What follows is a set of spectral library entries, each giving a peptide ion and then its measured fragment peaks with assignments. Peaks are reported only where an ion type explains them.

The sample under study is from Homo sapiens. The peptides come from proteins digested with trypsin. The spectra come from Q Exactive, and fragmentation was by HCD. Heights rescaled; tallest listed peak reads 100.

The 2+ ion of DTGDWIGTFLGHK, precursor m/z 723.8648
110.07  23 Imm-H
120.08  38 Imm-F
129.10  15 y1-H2O
130.09  9 y1-NH3
147.11  21 y1
159.09  30 Imm-W
189.09  19 a2
199.07  9 b2-H2O
217.08  27 b2
256.10  11 b3-H2O
274.11  9 b3
284.18  12 y2
389.13  30 b4
454.28  11 y4
547.21  18 a5
575.21  26 b5
702.39  14 y6
741.40  14 y7-H2O
759.42  100 y7
872.50  62 y8
1058.59  25 y9
1230.62  12 y11
Match probability: 99%